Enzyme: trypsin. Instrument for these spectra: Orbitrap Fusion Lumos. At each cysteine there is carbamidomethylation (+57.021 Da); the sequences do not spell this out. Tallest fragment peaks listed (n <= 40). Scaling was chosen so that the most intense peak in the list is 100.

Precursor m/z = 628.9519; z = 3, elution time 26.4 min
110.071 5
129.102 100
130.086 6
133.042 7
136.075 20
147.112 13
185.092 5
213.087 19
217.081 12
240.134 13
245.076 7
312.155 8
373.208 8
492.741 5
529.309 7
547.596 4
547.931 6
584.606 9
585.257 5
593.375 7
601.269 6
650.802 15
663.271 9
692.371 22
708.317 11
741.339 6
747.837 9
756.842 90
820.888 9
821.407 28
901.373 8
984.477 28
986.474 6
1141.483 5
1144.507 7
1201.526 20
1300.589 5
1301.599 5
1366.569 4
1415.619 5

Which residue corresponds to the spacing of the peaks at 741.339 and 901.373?
The match is cysteine (C) with carbamidomethylation: gap 160.034, residue mass 160.031.

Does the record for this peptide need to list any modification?
None.

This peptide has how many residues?
Its length is 15 residues.

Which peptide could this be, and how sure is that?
{"DEKPDVGCYEYRPEK": 0.99}

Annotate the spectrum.
129.102 -> y1-H2O, 130.086 -> y1-NH3, 133.042 -> imm. C(cam), 136.075 -> imm. Y, 147.112 -> y1, 185.092 -> int PD-CO, 213.087 -> int PD, 217.081 -> a2, 245.076 -> b2, 312.155 -> int PDV, 373.208 -> y3, 492.741 -> y7 2+, 529.309 -> y4, 547.596 -> y13 3+, 547.931 -> y13 3+ isotope, 585.257 -> b5, 601.269 -> y9 2+, 650.802 -> y10 2+, 692.371 -> y5, 708.317 -> y11 2+, 741.339 -> b7, 747.837 -> y12-H2O 2+, 756.842 -> y12 2+, 820.888 -> y13 2+, 821.407 -> y6, 901.373 -> b8, 984.477 -> y7, 1144.507 -> y8, 1201.526 -> y9, 1300.589 -> y10, 1301.599 -> y10 isotope, 1415.619 -> y11